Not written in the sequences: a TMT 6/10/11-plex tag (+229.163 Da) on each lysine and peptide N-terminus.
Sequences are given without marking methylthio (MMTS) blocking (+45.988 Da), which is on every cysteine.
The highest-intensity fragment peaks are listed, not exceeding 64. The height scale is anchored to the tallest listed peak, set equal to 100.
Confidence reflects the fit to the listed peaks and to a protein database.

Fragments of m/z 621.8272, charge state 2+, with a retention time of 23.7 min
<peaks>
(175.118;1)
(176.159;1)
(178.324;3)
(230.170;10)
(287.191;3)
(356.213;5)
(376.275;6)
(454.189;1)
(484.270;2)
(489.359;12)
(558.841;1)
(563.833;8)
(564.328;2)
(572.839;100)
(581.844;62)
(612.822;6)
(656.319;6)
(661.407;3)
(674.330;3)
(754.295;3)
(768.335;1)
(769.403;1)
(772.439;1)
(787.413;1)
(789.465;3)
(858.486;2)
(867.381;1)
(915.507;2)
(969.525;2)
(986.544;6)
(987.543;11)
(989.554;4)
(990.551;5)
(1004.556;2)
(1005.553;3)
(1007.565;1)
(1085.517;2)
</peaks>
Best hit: GS[+79.9663]QGDIK [confident, 99%]
Modified residues: phosphorylation on S2 | Calculated mass: 1241.6423 Da | Precursor mass error: -1.9 ppm | Share of listed intensity explained: 58% | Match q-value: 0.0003 | From protein: PDZ and LIM domain protein 5 (Pdlim5, Q8CI51) | Position in protein: 227-233
Identified fragments: 376.28 is y1; 489.36 is y2; 661.41 is y4; 789.47 is y5; 287.19 is b1; 454.19 is b2; 754.30 is b5; 867.38 is b6; 772.44 is y5-NH3; 858.49 is y6-H3PO4; 356.21 is b2-H3PO4; 484.27 is b3-H3PO4; 656.32 is b5-H3PO4; 769.40 is b6-H3PO4; 572.84 is precursor-H3PO4++; 612.82 is precursor-H2O++; 230.17 is intact tag

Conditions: Sample organism: Mus musculus. Sample details: strain: C57BL/6J; material: quadriceps muscle; extract: TiO2 phosphopeptide enrichment (acetyl-lysine flow-through); sex: female; mixed groups: young, aged, aged + Corylin, pooled reference. Digest: trypsin. Recorded on Orbitrap Fusion Lumos.